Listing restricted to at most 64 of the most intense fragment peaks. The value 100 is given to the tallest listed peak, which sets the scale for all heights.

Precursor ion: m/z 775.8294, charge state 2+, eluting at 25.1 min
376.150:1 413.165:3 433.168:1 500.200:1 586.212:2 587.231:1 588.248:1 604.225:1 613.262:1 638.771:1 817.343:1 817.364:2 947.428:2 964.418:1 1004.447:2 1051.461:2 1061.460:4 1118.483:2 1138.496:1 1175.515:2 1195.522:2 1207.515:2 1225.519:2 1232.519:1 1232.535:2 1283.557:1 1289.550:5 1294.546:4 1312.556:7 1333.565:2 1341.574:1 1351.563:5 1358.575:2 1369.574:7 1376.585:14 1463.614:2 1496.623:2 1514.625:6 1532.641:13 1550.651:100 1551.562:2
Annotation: 413.165 = y(4), 500.200 = y(5) +S, 587.231 = y(6) +S, 947.428 = y(9) +GRF, 1004.447 = y(10) +G, 1061.460 = y(11) +G, 1118.483 = y(12) +G, 1175.515 = y(13) +G, 588.248 = y(13)(2+), 1232.535 = y(14) +G, 1289.550 = y(15) +G, 1376.585 = y(16) +S, 1463.614 = y(17) +S, 376.150 = b(5), 433.168 = b(6) +G, 604.225 = b(9) +GGG, 817.364 = b(11) +GR, 964.418 = b(12) +F, 1051.461 = b(13) +S, 1138.496 = b(14) +S, 1225.519 = b(15) +S, 613.262 = b(15)(2+), 1312.556 = b(16) +S, 1369.574 = b(17) +G, 1358.575 = y(16)-H2O, 586.212 = b(9)-H2O, 1207.515 = b(15)-H2O, 1294.546 = b(16)-H2O, 1351.563 = b(17)-H2O, 1341.574 = a(17), 1550.651 = parent
Putative IDs:
  SSSGGGGGGGRFSSSSGY (99%)
Mods: none | Chemical formula: C61H91N21O27 | Mass error: +3.2 ppm | Share of listed intensity explained: 86% | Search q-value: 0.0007 | From protein: Keratin, type I cytoskeletal 9 (KRT9, P35527) | Protein's organism: Homo sapiens | Residues whose order the peaks leave open: G10-R11

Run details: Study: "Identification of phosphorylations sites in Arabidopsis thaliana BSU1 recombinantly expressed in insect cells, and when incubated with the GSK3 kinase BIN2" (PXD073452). Origin (species): Arabidopsis thaliana. The proteins had been digested by chymotrypsin.